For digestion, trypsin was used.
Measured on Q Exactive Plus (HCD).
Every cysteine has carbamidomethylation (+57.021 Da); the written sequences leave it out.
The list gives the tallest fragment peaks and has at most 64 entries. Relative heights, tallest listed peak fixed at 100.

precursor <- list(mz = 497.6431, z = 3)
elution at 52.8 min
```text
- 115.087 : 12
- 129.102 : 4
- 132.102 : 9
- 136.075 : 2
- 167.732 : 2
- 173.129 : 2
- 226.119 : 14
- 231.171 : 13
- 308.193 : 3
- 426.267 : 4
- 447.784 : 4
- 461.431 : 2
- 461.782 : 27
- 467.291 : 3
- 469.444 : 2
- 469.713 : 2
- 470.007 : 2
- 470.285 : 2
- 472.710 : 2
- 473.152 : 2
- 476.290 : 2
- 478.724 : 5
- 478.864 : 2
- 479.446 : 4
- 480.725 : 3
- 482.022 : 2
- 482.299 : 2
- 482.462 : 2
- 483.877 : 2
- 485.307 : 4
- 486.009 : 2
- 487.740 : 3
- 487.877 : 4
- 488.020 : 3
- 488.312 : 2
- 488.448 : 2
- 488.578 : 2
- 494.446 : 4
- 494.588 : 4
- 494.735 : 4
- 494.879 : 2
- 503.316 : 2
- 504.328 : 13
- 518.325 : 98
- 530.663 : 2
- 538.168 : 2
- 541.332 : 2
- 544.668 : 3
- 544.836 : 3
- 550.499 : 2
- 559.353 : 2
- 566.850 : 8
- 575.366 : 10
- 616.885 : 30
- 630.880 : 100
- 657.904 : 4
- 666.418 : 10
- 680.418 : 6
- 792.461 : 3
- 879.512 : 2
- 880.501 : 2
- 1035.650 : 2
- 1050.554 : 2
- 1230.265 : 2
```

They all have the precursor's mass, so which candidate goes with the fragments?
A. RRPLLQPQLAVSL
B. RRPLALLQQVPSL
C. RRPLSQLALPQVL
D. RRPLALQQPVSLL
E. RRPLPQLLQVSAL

Answer: C

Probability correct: 0.99
Peaks accounted for: 132.10 -> y1, 231.17 -> y2, 426.27 -> b7²⁺, 461.78 -> b8²⁺, 1035.65 -> b9, 518.33 -> b9²⁺, 566.85 -> b10²⁺, 630.88 -> b11²⁺, 680.42 -> b12²⁺, 226.12 -> int. PQ